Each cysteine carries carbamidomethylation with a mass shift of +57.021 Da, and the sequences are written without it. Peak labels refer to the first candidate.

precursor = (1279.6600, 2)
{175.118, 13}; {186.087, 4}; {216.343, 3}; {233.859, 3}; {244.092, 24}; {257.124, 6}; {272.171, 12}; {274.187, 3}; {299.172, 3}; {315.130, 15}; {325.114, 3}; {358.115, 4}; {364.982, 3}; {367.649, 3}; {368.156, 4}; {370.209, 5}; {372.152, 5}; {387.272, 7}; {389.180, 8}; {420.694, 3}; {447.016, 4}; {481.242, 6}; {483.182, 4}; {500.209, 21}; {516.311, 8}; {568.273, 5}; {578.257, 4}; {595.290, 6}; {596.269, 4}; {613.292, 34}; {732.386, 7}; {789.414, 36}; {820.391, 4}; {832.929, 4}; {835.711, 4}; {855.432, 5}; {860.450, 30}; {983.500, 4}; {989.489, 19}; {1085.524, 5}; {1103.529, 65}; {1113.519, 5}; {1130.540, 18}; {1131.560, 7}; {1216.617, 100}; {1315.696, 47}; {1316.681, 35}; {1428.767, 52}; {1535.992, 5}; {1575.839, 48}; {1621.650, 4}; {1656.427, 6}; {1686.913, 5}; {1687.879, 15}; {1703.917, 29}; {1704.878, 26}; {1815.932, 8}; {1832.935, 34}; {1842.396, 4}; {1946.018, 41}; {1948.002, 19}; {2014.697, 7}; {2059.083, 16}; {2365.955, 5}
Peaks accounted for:
ion	m/z
y(1)	175.12
y(2)	274.19
y(3)	387.27
y(4)	516.31
y(6)	732.39
y(7)	789.41
y(8)	860.45
y(9)	989.49
y(10)	1103.53
y(11)	1216.62
y(12)	1315.70
y(13)	1428.77
y(14)	1575.84
y(16)	1832.94
y(17)	1946.02
y(18)	2059.08
b(2)	244.09
b(3)	315.13
b(4)	372.15
b(5)	500.21
b(6)	613.29
b(10)	1130.54
y(10)-H2O	1085.52
y(16)-NH3	1815.93
b(5)-NH3	483.18
b(6)-H2O	595.29
b(6)-NH3	596.27
b(10)-NH3	1113.52
internal-GQ	186.09
internal-QAG	257.12
internal-GQI	299.17
internal-AGQI	370.21
First choice: DQAGQILEQFLVLNEAGSEELVR
Match probability: 0.99
Modifications: none
Elemental formula: C111H180N30O39
Mass error: +1.2 ppm
Bond coverage: 19 of 22
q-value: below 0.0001
Protein match: Probable acyl-CoA dehydrogenase (Bd2924, Q6MJ59)
Location: 446-468
Observed mass: 2557.305 Da
Order taken from the database: D1-Q2, E8-Q9, S18-E19

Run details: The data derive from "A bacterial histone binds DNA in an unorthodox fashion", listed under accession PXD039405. Sample details: organism: Bdellovibrio bacteriovorus; material: cells; extract: whole cell extract; method: Q Exactive, HCD, 120 min gradient. Peptides were produced with trypsin as the protease. Fragmentation method: HCD.